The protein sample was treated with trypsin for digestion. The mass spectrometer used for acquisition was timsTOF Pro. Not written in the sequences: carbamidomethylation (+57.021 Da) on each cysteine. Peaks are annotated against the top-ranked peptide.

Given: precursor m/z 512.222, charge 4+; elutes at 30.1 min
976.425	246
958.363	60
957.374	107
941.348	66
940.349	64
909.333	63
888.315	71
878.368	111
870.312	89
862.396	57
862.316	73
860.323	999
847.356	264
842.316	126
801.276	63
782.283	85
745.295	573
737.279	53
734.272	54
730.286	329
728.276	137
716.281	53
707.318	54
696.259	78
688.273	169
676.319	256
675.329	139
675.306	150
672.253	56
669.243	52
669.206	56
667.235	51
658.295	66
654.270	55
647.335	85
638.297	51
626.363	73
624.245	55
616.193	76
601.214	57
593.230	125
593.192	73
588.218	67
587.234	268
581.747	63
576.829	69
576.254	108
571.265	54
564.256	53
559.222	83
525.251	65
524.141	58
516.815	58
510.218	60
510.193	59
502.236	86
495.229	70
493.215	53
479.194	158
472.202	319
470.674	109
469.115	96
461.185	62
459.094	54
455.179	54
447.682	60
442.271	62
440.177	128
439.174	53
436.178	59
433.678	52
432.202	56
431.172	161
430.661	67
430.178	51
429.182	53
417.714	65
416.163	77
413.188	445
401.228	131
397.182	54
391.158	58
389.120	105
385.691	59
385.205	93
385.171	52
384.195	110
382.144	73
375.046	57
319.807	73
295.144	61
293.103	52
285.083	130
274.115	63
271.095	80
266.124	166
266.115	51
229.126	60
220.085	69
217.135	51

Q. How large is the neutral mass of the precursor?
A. Subtract 1.00728 from the m/z and multiply the result by 4: 2044.859 Da.

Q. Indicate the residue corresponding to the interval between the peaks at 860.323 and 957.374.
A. For a gap of 97.051, the match is proline (P), with residue mass 97.053.

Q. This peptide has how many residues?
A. It contains 16 residues.

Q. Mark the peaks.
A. 295.144 -> y2-NH3; 384.195 -> b3; 413.188 -> FHQ internal; 429.182 -> HQY internal; 430.661 -> y7++; 455.179 -> y3-NH3; 470.674 -> y8-NH3++; 472.202 -> y3; 479.194 -> y8++; 495.229 -> b4-NH3; 576.254 -> FHQY internal; 587.234 -> y4; 593.230 -> QYWD internal; 658.295 -> b5-NH3; 675.329 -> b5; 688.273 -> y5; 728.276 -> y6-NH3; 745.295 -> y6; 842.316 -> y7-H2O; 860.323 -> y7; 940.349 -> y8-NH3; 941.348 -> y8-NH3 iso1; 957.374 -> y8; 976.425 -> b7

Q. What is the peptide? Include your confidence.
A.
1. VFHQYWDIPDGTDCHR | 0.99

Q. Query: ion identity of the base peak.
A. The m/z 860.323 peak is y7, meaning the last 7 residues (DGTDCHR), charge 1+.